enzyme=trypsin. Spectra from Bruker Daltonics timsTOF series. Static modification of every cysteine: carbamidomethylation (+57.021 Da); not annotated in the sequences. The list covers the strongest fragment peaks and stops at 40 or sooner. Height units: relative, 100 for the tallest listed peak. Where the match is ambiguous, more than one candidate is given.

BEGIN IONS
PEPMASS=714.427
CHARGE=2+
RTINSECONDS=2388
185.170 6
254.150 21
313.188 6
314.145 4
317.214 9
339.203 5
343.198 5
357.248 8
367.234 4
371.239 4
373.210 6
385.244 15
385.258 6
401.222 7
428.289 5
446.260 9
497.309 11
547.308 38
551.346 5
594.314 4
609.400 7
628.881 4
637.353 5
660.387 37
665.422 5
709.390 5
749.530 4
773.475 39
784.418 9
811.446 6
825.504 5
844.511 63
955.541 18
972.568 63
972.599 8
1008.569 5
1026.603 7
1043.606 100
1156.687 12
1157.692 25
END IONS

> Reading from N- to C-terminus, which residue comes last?
Lysine, K.

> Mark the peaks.
mz,ion
317.214,y3 +GLK
446.260,y4 +E
547.308,y5 +T
660.387,y6 +I
773.475,y7 +I
844.511,y8 +A
972.568,y9 +Q
1043.606,y10 +A
1156.687,y11 +L
385.244,b4
955.541,y9-NH3
254.150,b3-H2O
367.234,b4-H2O
357.248,a4
313.188,internal-LAQ

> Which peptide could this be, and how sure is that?
ATVLAQAIITEGLK
Est. probability: 99%
Runners-up: n/a

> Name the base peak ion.
m/z 1043.606 = y10; the last 10 residues (AQAIITEGLK), charge 1+.